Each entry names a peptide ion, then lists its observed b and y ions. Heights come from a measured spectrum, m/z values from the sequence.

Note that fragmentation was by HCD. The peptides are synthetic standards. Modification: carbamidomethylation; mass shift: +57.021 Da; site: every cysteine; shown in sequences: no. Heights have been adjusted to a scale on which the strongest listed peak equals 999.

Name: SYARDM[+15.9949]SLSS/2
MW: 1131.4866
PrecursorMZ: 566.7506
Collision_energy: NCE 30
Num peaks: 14
106.050 250 y1
193.082 979 y2
251.103 200 b2
370.655 100 b6(2+)
414.171 240 b7(2+)
470.713 60 b8(2+)
478.241 60 b4
514.229 330 b9(2+)
593.268 70 b5
740.303 250 b6
827.335 939 b7
882.399 250 y8
940.419 999 b8
1027.451 140 b9

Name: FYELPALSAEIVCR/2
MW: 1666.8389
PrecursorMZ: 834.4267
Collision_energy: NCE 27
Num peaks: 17
311.139 310 b2
335.150 20 y2
434.218 30 y3
440.182 579 b3
547.302 30 y4
553.266 110 b4
558.298 190 y10(2+)
614.840 80 y11(2+)
676.345 30 y5
721.356 30 b6
747.382 50 y6
834.414 230 y7
947.498 60 y8
1018.535 60 y9
1115.588 999 y10
1228.672 70 y11
1357.714 60 y12

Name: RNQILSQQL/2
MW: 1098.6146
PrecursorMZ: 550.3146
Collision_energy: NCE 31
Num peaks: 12
132.102 80 y1
256.651 50 b4(2+)
260.160 160 y2
313.193 100 b5(2+)
356.709 50 b6(2+)
399.210 180 b3
484.767 50 b8(2+)
512.294 549 b4
625.378 999 b5
712.410 410 b6
840.469 569 b7
968.527 140 b8

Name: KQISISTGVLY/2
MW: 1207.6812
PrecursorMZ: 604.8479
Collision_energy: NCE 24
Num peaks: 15
182.081 260 y1
295.165 430 y2
370.245 60 b3
408.235 40 b8(2+)
457.277 20 b4
457.769 220 b9(2+)
514.311 170 b10(2+)
570.361 140 b5
639.335 70 y6
657.393 30 b6
758.441 40 b7
815.462 160 b8
839.451 20 y8
914.531 999 b9
1027.615 340 b10

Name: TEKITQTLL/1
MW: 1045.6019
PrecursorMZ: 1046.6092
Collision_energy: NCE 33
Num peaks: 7
231.098 110 b2
359.193 410 b3
472.277 999 b4
573.324 390 b5
701.383 130 b6
802.430 330 b7
915.515 210 b8

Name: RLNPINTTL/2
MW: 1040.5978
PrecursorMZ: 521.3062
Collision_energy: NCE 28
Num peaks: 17
132.102 220 y1
233.150 460 y2
241.148 30 b4(2+)
270.192 40 b2
297.690 190 b5(2+)
334.197 70 y3
354.711 120 b6(2+)
384.235 589 b3
405.235 280 b7(2+)
448.240 40 y4
455.759 20 b8(2+)
481.288 60 b4
594.372 999 b5
658.377 80 y6
708.415 759 b6
809.463 659 b7
910.510 320 b8

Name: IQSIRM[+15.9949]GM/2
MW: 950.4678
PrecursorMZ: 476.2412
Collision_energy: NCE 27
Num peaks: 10
150.058 20 y1
242.150 250 b2
329.182 30 b3
354.115 10 y3
419.699 80 y7(2+)
510.216 70 y4
623.300 80 y5
710.332 999 y6
802.424 10 b7
838.391 190 y7

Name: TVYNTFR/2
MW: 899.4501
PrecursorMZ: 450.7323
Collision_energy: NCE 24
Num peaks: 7
201.123 260 b2
322.187 10 y2
350.674 30 y5(2+)
423.235 40 y3
537.278 130 y4
700.341 999 y5
799.410 20 y6

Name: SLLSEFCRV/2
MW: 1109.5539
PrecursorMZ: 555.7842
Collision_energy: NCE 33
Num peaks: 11
201.123 559 b2
274.187 30 y2
314.207 60 b3
399.184 20 y6(2+)
401.239 10 b4
434.218 80 y3
455.726 10 y7(2+)
581.286 270 y4
710.329 260 y5
797.361 999 y6
910.445 589 y7

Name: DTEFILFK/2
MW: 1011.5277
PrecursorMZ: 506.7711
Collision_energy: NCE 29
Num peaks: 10
147.113 350 y1
217.082 450 b2
294.181 999 y2
346.124 200 b3
407.265 689 y3
493.193 120 b4
520.349 350 y4
606.277 50 b5
667.418 799 y5
796.460 649 y6

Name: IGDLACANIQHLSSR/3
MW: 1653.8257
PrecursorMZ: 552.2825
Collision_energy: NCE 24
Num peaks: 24
171.113 130 b2
175.119 10 y1
262.151 10 y2
286.140 290 b3
349.183 50 y3
364.196 20 y6(2+)
399.224 60 b4
420.738 20 y7(2+)
462.267 40 y4
470.261 50 b5
477.759 40 y8(2+)
513.278 120 y9(2+)
593.293 519 y10(2+)
599.326 60 y5
628.812 779 y11(2+)
685.354 230 y12(2+)
727.385 80 y6
742.867 420 y13(2+)
771.378 999 y14(2+)
815.372 10 b8
840.469 20 y7
954.512 30 y8
1025.549 30 y9
1185.579 10 y10

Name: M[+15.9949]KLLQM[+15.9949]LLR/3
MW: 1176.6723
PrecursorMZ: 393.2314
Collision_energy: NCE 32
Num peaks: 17
175.119 719 y1
195.114 30 b3(2+)
201.147 20 y3(2+)
251.657 10 b4(2+)
274.665 20 y4(2+)
276.138 230 b2
288.203 939 y2
315.686 30 b5(2+)
389.222 380 b3
401.287 999 y3
502.306 110 b4
515.826 10 y8(2+)
548.323 310 y4
630.364 70 b5
676.381 50 y5
777.400 10 b6
789.465 30 y6

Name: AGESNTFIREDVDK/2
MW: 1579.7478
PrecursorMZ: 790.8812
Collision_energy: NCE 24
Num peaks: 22
129.066 50 b2
147.113 609 y1
258.108 70 b3
262.140 749 y2
361.208 949 y3
476.235 240 y4
605.278 90 y5
662.331 999 y11(2+)
717.828 350 b13(2+)
726.852 330 y12(2+)
755.363 230 y13(2+)
761.379 549 y6
874.463 240 y7
976.485 130 b9
1021.531 340 y8
1105.527 110 b10
1122.579 220 y9
1220.554 949 b11
1236.622 80 y10
1319.623 719 b12
1434.650 679 b13
1452.697 190 y12

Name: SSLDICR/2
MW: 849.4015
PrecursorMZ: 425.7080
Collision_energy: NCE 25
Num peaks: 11
175.071 280 b2
175.119 50 y1
288.155 20 b3
335.150 130 y2
338.676 170 y5(2+)
382.192 30 y6(2+)
403.182 50 b4
448.234 360 y3
563.261 999 y4
676.345 679 y5
763.377 90 y6